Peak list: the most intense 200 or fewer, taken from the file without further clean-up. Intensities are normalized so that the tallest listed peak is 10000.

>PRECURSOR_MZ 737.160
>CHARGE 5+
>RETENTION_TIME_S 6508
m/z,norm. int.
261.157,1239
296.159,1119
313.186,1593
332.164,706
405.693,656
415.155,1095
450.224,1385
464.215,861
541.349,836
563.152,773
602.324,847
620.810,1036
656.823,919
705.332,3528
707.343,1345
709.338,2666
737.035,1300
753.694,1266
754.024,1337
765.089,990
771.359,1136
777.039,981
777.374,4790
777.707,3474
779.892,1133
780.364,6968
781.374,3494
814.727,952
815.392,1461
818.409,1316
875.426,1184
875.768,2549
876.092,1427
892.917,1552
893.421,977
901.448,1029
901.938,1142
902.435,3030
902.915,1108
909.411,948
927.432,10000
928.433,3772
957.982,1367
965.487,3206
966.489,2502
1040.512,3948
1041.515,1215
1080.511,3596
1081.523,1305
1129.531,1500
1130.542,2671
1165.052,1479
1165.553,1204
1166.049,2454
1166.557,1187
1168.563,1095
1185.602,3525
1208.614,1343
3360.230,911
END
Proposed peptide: ALGDHSQAFLQ(deam)AIADNNIQDHNVKDFLC(cam)QIER [toss-up, 45%] or ALGDHSQAFLQAIADNNIQDHNVKDFLC(cam)QIER as its M+1 isotope [toss-up, 45%]
Measured neutral mass: 3680.764 Da
Assignments for the first candidate:
261.157: internal-FL
415.155: internal-ADNN
464.215: b9^2
620.810: b12^2
705.332: y5
709.338: b7
777.039: y19^3
779.892: y12^2
780.364: b8
781.374: b8+i
814.727: y20^3
818.409: y6
875.426: b17-H2O^2
892.917: y14-NH3^2
893.421: y14-NH3^2+i
901.448: y14^2
909.411: b9-H2O
927.432: b9
928.433: b9+i
957.982: y15^2
965.487: y7
966.489: y7+i
1040.512: b10
1041.515: b10+i
1080.511: y8
1081.523: y8+i
1129.531: y18^2
1165.052: y19^2
1165.553: y19^2+i
1166.049: y19^2+2i
1166.557: y19^2+3i
1208.614: y9

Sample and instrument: The sample analysed here came from Homo sapiens. The protease here was trypsin. Fragmentation was done with HCD.